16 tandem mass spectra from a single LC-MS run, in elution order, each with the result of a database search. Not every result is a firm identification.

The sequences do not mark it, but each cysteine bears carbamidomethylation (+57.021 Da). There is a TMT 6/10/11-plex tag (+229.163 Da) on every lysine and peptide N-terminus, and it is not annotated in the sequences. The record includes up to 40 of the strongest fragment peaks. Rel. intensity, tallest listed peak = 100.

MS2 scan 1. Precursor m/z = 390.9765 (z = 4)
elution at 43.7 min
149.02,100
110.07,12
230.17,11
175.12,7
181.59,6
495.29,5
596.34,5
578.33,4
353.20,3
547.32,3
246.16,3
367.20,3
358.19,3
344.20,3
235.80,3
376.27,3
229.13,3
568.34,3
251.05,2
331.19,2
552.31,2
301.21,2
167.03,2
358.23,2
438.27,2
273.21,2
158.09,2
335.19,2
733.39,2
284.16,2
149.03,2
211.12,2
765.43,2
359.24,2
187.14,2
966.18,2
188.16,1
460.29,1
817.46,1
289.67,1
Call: AHGTHPAISTLAR
Probability: 99%
PTMs: only the fixed ones | Share of listed intensity explained: 35% | Stretches of unproven order: P6-I8
Assignments:
110.07: H immonium
158.09: y1-NH3
175.12: y1
229.13: y2-NH3
230.17: cleaved tag
246.16: y2
273.21: a1
289.67: b4-H2O++
301.21: b1
358.19: b5-H2O++
359.24: y3
367.20: b5++
438.27: b2
460.29: y4
495.29: b3
547.32: y5
568.34: a4
578.33: b4-H2O
596.34: b4
733.39: b5

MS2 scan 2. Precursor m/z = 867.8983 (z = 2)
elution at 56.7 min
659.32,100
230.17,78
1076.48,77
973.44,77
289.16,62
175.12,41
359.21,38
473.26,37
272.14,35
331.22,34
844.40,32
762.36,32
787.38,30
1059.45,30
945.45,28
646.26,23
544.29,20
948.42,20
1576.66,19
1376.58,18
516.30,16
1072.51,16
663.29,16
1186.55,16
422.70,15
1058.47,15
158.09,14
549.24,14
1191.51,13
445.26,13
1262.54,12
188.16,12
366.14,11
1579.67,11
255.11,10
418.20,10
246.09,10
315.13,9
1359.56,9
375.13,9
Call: ENADQGEVNMENR
Probability: 99%
PTMs: only the fixed ones | Share of listed intensity explained: 93% | Stretches of unproven order: none
Assignments:
158.09: y1-NH3
175.12: y1
230.17: cleaved tag
246.09: internal NM
272.14: y2-NH3
289.16: y2
315.13: internal ADQ
331.22: a1
359.21: b1
375.13: internal NME
418.20: y3
445.26: a2
473.26: b2
516.30: a3
544.29: b3
549.24: y4
646.26: y5-NH3
659.32: b4
663.29: y5
762.36: y6
787.38: b5
844.40: b6
945.45: a7
948.42: y8
973.44: b7
1058.47: y9-H2O
1059.45: y9-NH3
1072.51: b8
1076.48: y9
1186.55: b9
1191.51: y10
1262.54: y11
1359.56: y12-NH3
1376.58: y12

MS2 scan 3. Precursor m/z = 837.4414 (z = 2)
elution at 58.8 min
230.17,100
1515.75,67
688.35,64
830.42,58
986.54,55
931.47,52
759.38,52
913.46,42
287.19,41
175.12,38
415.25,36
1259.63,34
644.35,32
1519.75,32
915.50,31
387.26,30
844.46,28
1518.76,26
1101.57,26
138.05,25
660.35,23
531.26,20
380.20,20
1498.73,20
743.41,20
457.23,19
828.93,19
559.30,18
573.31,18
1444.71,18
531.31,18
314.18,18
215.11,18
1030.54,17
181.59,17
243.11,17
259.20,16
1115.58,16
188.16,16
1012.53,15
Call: GQGSEAATVAGGQVGR
Probability: 99%
PTMs: only the fixed ones | Share of listed intensity explained: 77% | Stretches of unproven order: G3-S4, G11-G15
Assignments:
175.12: y1
215.11: y2-NH3
230.17: cleaved tag
243.11: internal GGQ
259.20: a1
287.19: b1
314.18: y3-NH3
387.26: a2
415.25: b2
531.31: a4
559.30: b4
573.31: y6
644.35: y7
660.35: a5
688.35: b5
743.41: y8
759.38: b6
828.93: precursor-NH3++
830.42: b7
844.46: y9
913.46: b8-H2O
915.50: y10
931.47: b8
986.54: y11
1012.53: b9-H2O
1030.54: b9
1101.57: b10
1115.58: y12
1259.63: y14

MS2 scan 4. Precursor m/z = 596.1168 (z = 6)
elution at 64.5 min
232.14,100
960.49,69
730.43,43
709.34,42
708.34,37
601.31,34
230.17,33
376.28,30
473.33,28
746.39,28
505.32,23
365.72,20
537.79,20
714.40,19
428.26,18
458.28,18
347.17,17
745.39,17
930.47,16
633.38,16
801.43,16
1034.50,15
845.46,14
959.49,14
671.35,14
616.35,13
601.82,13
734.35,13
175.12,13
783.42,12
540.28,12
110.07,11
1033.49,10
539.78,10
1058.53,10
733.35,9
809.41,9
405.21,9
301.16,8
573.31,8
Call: KDEGEGAGESDGAGDHPEPGQEM(ox)GDATPK
Probability: 60%
Runners-up: another sequence or form (prob. 40%)
Assignments:
110.07: H immonium
230.17: cleaved tag
376.28: y1
473.33: y2
537.79: b6++
573.31: b7++
601.82: b8++
Further peaks fit a co-eluting peptide: QQDLSEQPQEK (3+, m/z 596.66): y2 505.32, b3 601.31, y3 633.38, b4 714.40, y4 730.43, b5 801.43, b6 930.47, b7 1058.53

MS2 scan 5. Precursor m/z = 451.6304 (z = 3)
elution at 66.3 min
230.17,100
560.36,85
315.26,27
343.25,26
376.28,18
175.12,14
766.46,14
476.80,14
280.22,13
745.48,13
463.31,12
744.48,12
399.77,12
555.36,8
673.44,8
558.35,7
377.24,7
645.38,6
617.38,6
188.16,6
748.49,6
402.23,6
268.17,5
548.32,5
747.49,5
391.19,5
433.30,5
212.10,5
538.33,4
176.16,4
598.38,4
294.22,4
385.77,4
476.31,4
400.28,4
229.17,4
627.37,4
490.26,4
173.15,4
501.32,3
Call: KPNPGLIR
Probability: 90%
PTMs: only the fixed ones | Share of listed intensity explained: 34% | Protein match: SH3 domain containing 19 (SH3D19, A0A4X1SLU5) | Protein positions: 386-393 | Stretches of unproven order: P2-N3, P4-G5
Assignments:
175.12: y1
230.17: cleaved tag
294.22: b1++
399.77: b3++
476.80: b5++
538.33: y5-NH3
555.36: y5
766.46: y7

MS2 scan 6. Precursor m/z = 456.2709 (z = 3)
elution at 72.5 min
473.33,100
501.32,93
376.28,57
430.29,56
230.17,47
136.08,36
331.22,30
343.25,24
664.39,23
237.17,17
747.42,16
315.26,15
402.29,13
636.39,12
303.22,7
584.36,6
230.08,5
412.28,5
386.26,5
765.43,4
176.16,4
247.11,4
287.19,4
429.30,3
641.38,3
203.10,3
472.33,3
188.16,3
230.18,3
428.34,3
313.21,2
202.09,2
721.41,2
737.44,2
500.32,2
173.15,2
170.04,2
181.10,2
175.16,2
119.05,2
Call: TVAYTEPK
Probability: 99%
PTMs: only the fixed ones | Share of listed intensity explained: 84% | Stretches of unproven order: none
Assignments:
136.08: Y immonium
230.17: cleaved tag
237.17: y2++
303.22: a1
331.22: b1
376.28: y1
402.29: a2
412.28: b2-H2O
430.29: b2
473.33: y2
501.32: b3
584.36: y3-H2O
636.39: a4
664.39: b4
737.44: a5
747.42: b5-H2O
765.43: b5

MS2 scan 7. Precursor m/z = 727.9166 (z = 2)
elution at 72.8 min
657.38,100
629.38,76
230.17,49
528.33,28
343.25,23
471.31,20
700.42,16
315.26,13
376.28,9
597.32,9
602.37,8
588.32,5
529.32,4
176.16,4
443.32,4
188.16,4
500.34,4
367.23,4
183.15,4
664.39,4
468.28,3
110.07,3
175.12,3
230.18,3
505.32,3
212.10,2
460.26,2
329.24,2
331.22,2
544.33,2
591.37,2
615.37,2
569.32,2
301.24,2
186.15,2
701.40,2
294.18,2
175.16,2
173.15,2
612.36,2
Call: TEQIYSQK
Probability: 90%
PTMs: only the fixed ones | Share of listed intensity explained: 17% | Protein match: Cyclin-T1 (CCNT2, A0A4X1SSQ0) | Protein positions: 360-367 | Stretches of unproven order: S6-Q7
Assignments:
230.17: cleaved tag
331.22: b1
376.28: y1
460.26: b2
588.32: b3
591.37: y3
701.40: b4

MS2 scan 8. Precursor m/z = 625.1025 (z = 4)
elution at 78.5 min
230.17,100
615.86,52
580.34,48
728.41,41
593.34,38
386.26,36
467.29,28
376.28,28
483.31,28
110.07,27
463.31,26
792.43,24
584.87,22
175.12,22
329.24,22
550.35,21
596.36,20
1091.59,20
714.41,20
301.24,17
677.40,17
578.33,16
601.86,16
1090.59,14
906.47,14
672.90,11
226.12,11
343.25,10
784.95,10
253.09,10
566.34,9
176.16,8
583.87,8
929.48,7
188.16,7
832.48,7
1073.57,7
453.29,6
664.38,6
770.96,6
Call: ATSSKPEAPQLHDVDSK
Probability: 99%
PTMs: only the fixed ones | Share of listed intensity explained: 55% | Stretches of unproven order: A1-K5, P6-E7
Assignments:
110.07: H immonium
226.12: internal PQ
230.17: cleaved tag
253.09: internal HD
376.28: y1
463.31: y2
467.29: b5++
578.33: y3
580.34: b7++
615.86: b8++
664.38: b9++
677.40: y4
728.41: b10++
784.95: b11++
792.43: y5
929.48: y6
1090.59: y16-NH3++

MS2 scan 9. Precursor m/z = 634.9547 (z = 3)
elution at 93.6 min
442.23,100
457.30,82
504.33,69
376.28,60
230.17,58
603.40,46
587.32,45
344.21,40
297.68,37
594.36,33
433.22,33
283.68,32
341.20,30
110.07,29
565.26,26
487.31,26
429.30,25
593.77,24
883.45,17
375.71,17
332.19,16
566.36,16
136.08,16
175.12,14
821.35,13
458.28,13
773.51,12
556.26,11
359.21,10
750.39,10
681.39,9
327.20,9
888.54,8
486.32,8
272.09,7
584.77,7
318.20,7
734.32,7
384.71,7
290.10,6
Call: EVEYCTASGSWNDR
Probability: 90%
PTMs: only the fixed ones | Share of listed intensity explained: 18% | Stretches of unproven order: C5-A7, G9-D13
Assignments:
136.08: Y immonium
175.12: y1
230.17: cleaved tag
359.21: b1
458.28: b2
587.32: b3
734.32: y6
750.39: b4
821.35: y7

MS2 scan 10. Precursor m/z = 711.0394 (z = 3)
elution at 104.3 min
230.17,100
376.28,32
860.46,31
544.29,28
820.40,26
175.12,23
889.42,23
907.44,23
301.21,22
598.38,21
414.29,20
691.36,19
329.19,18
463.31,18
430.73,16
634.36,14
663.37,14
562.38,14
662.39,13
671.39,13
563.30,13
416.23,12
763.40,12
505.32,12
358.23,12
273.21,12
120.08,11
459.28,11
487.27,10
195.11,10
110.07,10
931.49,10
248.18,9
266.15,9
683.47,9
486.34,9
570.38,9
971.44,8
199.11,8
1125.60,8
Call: GEAGFESVPPAPEEEK
Probability: 99%
PTMs: only the fixed ones | Share of listed intensity explained: 64% | Stretches of unproven order: G1-E2
Assignments:
120.08: F immonium
195.11: internal PP
230.17: cleaved tag
266.15: internal PPA
376.28: y1
416.23: b2
430.73: y5++
459.28: a3
487.27: b3
505.32: y2
544.29: b4
563.30: y8++
634.36: y3
663.37: a5
691.36: b5
763.40: y4
820.40: b6
860.46: y5
889.42: b7-H2O
907.44: b7
931.49: y6
1125.60: y8

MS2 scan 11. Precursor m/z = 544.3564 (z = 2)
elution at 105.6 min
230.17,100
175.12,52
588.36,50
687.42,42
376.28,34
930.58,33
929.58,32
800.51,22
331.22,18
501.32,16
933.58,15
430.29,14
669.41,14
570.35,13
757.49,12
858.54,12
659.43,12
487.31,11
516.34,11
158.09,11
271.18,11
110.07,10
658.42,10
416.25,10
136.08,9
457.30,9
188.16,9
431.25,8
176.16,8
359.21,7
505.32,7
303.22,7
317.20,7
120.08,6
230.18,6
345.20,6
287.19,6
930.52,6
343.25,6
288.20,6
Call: TVASVLLR
Probability: 99%
PTMs: only the fixed ones | Share of listed intensity explained: 60% | Protein match: FRY-like (FRYL, A0A0B8RTP1) | Protein positions: 1662-1669 | Stretches of unproven order: none
Assignments:
158.09: y1-NH3
175.12: y1
230.17: cleaved tag
271.18: y2-NH3
288.20: y2
303.22: a1
331.22: b1
430.29: b2
501.32: b3
570.35: b4-H2O
588.36: b4
658.42: y6
659.43: a5
669.41: b5-H2O
687.42: b5
757.49: y7
800.51: b6

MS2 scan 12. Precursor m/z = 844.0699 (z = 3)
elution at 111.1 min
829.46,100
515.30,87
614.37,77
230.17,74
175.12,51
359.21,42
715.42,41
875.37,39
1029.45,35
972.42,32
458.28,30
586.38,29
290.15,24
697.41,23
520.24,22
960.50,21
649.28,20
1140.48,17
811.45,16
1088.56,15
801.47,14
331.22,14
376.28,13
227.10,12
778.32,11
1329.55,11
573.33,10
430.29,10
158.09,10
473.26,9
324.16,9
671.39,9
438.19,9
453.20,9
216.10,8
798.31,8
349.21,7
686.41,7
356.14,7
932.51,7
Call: EVGVTNMQLGDQGPPEETEDR
Probability: 99%
PTMs: only the fixed ones | Share of listed intensity explained: 93% | Protein match: Podocalyxin (PODXL, A0A8D0XBD5) | Protein positions: 395-415 | Stretches of unproven order: G10-Q12, T18-E19
Assignments:
158.09: y1-NH3
175.12: y1
216.10: internal TN
227.10: internal PE
230.17: cleaved tag
290.15: y2
324.16: internal PPE
331.22: a1
356.14: internal PEE
359.21: b1
430.29: a2
438.19: y7++
453.20: internal PPEE
458.28: b2
515.30: b3
520.24: y4
586.38: a4
614.37: b4
649.28: y5
697.41: b5-H2O
715.42: b5
778.32: y6
801.47: a6
811.45: b6-H2O
829.46: b6
875.37: y7
932.51: a7
960.50: b7
972.42: y8
1029.45: y9
1088.56: b8
1140.48: y10-NH3
1329.55: y12

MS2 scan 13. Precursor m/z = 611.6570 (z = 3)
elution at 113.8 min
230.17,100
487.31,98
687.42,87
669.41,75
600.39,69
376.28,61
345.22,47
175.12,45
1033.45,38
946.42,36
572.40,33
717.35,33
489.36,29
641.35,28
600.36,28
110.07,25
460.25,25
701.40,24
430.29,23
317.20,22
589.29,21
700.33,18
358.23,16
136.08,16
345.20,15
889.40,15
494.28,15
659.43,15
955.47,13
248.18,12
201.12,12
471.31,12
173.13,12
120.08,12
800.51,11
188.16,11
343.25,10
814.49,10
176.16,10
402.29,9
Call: SLGLSLSGGDQEDAVR
Probability: 99%
PTMs: only the fixed ones | Share of listed intensity explained: 71% | Stretches of unproven order: G9-D10, A14-V15
Assignments:
173.13: internal LS-CO
175.12: y1
201.12: internal LS
230.17: cleaved tag
317.20: b1
345.22: y3
402.29: a2
430.29: b2
460.25: y4
487.31: b3
572.40: a4
589.29: y5
600.39: b4
659.43: a5
669.41: b5-H2O
687.42: b5
700.33: y6-NH3
717.35: y6
800.51: b6
889.40: y8
946.42: y9
1033.45: y10

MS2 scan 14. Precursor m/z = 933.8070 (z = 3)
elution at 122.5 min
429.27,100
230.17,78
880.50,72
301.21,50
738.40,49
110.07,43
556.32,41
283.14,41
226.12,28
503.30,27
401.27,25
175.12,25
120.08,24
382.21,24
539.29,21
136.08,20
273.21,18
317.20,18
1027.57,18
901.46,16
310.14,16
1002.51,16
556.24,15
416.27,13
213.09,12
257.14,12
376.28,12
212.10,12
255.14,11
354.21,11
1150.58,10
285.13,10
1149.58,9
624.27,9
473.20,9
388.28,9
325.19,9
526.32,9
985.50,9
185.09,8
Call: AQPPDYTFPSSSGAHFPQVPGGAVR
Probability: 90%
PTMs: only the fixed ones | Share of listed intensity explained: 86% | Protein match: Phosphatidylinositol 4-kinase type 2 (PI4K2A, A0A4X1U7Y0) | Protein positions: 13-37 | Stretches of unproven order: P4-D5, P9-H15, P17-V19, P20-V24
Assignments:
110.07: H immonium
120.08: F immonium
136.08: Y immonium
175.12: y1
185.09: internal PS
212.10: internal PGG
213.09: internal PD
226.12: internal QP
230.17: cleaved tag
257.14: internal HF-CO
273.21: a1
283.14: internal PGGA
285.13: internal HF
301.21: b1
310.14: internal PPD
325.19: internal PQV
382.21: internal QVPG
401.27: a2
429.27: b2
473.20: internal PPDY
526.32: b3
539.29: y6-NH3
556.32: y6
738.40: b5
880.50: y9
901.46: b6
1002.51: b7
1027.57: y10
1149.58: b8
1150.58: b8 13C

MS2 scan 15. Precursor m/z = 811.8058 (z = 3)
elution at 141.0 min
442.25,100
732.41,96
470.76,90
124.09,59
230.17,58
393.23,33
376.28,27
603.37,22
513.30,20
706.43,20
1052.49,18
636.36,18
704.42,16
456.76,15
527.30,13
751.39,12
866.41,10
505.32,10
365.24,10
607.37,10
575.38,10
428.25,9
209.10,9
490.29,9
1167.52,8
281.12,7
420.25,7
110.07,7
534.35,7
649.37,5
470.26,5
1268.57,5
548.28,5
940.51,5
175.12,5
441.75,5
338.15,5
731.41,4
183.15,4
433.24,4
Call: ITYVPITGGAPSVVTVDGTK
Probability: 90%
PTMs: only the fixed ones | Share of listed intensity explained: 17% | Stretches of unproven order: I1-Y3, P5-V16, G18-T19
Assignments:
230.17: cleaved tag
376.28: y1
534.35: y3
607.37: b3
649.37: y4
706.43: b4
731.41: y5-NH3

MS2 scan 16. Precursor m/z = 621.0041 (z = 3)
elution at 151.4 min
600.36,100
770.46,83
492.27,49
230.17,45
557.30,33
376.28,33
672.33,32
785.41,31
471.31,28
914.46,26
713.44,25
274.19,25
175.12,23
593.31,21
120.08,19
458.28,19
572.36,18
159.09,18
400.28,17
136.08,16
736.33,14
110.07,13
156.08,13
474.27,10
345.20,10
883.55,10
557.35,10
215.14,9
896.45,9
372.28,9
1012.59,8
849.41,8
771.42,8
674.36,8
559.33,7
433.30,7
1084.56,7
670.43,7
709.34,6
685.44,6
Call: GLAELGLELDM(ox)AEVR
Probability: 99%
PTMs: oxidation on M11 | Share of listed intensity explained: 67% | Protein match: Calcyphosin (CAPS, A0A8D0JQJ6) | Protein positions: 49-63 | Stretches of unproven order: G1-L2, D10-M11, A12-E13
Assignments:
175.12: y1
230.17: cleaved tag
274.19: y2
372.28: a2
400.28: b2
471.31: b3
474.27: y4
557.30: y5-CH4SO
572.36: a4
600.36: b4
672.33: y6-CH4SO
685.44: a5
713.44: b5
736.33: y6
770.46: b6
785.41: y7-CH4SO
849.41: y7
883.55: b7
914.46: y8-CH4SO
1012.59: b8
1084.56: y10-CH4SO

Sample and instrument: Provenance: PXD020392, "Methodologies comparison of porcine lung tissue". Organism(s): Sus scrofa domesticus. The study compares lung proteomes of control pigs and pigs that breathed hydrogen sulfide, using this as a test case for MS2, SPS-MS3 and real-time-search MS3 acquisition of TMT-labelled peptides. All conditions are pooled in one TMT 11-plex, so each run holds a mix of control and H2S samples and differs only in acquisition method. Sample details: material: lung tissue; tmt mix: control and hydrogen sulfide inhalation lung samples; fraction: fraction 4. The peptides come from proteins digested with trypsin. Instrument: Orbitrap Fusion Lumos; fragmentation: HCD.